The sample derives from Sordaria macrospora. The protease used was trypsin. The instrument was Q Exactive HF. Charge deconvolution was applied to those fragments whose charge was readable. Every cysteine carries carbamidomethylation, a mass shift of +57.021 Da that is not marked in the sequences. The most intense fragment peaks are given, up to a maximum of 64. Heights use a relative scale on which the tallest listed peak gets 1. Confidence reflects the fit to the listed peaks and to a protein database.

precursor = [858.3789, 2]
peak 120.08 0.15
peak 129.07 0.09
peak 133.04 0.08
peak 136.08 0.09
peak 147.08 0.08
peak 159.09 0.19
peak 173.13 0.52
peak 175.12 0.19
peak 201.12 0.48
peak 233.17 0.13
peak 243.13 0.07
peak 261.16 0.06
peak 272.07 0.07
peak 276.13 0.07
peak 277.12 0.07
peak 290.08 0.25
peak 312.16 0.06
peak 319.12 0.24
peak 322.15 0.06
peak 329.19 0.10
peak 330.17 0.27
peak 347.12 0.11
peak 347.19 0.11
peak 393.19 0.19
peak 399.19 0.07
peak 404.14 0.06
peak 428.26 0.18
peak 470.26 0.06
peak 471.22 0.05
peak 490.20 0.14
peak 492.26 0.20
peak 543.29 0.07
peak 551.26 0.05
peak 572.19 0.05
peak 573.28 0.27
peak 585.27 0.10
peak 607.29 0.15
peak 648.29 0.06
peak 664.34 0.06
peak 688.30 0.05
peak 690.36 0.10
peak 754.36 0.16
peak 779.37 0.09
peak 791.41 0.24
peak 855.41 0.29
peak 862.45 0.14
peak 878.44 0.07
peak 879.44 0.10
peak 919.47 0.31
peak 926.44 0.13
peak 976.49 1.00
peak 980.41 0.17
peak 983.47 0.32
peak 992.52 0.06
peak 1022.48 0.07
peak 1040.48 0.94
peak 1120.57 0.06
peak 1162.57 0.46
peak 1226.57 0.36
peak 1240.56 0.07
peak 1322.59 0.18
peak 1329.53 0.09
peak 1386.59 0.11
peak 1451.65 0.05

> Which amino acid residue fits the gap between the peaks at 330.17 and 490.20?
The step is 160.03; cysteine (C) with carbamidomethylation has residue mass 160.03 and matches it.

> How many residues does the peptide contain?
Its length is 15 residues.

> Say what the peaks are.
y1 +R 175.12 | y2 +M(+15.99) 322.15 | y3 +A 393.19 | y4 +V 492.26 | y5 +D 607.29 | y6 +F 754.36 | y7 +T 855.41 | y8 +A 926.44 | y9 +G 983.47 | y10 +G 1040.48 | y11 +W 1226.57 | y12 +C 1386.59 | b2 +SL 201.12 | b3 +E 330.17 | b4 +C 490.20 | y3-64 329.19 | y4-64 428.26 | y6-64 690.36 | y7-64 791.41 | y8-64 862.45 | y9-64 919.47 | y10-64 976.49 | y10-18 1022.48 | y11-64 1162.57 | y12-64 1322.59 | y13-64 1451.65 | b3-18 312.16 | a2 173.13 | internal-GA 129.07 | internal-LE 243.13 | internal-EC-18 272.07 | internal-EC 290.08 | internal-CW-28 319.12 | internal-CW 347.12 | internal-CWG 404.14 | Imm-F 120.08 | Imm-C(cam) 133.04 | Imm-W 159.09

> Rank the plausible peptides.
1) SLECWGGATFDVAM(+15.99)R [high, 99%]

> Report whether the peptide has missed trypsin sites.
No.

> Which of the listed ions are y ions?
y1, y2, y3, y4, y5, y6, y7, y8, y9, y10, y11 and y12.